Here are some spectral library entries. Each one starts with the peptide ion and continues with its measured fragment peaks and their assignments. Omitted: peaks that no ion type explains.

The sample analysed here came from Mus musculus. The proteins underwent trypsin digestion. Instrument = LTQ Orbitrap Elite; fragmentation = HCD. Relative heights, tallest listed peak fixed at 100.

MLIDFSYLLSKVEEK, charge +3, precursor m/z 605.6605
120.081	22	Imm-F
129.102	19	y1-H2O
136.076	19	Imm-Y
147.113	8	y1
173.129	13	internal LS-CO
183.112	4	internal LS-H2O
199.181	10	internal LI-CO
201.123	8	internal LS
217.137	100	a2
227.175	5	internal LI
229.119	6	internal ID
235.109	5	internal FS
245.132	41	b2
258.146	7	y2-H2O
276.156	8	y2
405.202	6	y3
598.335	9	y10(2+)
632.368	4	y5
671.868	23	y11(2+)
719.396	20	y6
720.384	6	y12-H2O(2+)
729.381	47	y12(2+)
777.419	5	y13-NH3(2+)
785.923	79	y13(2+)
815.453	4	y7-NH3
832.478	19	y7
842.464	20	y14(2+)
945.560	14	y8
983.486	5	b8
1108.622	10	y9
1195.658	7	y10
Assignment confidence: 0.99

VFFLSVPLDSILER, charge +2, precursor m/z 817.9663
120.081	22	Imm-F
173.128	5	internal LS-CO
175.119	9	y1
197.128	3	internal VP
201.123	5	internal LS
219.149	13	a2
233.165	6	internal FL-CO
247.144	26	b2
261.160	5	internal FL
295.144	7	internal FF
314.208	6	internal SIL
330.180	8	internal FLS-H2O
348.193	3	internal FLS
394.213	20	b3
576.318	7	b5-H2O
617.364	9	y5
675.388	4	b6-H2O
732.391	4	y6
925.503	4	y8-NH3
942.526	100	y8
1041.583	17	y9
1128.625	30	y10
1241.704	9	y11
1388.768	7	y12
Assignment confidence: 0.90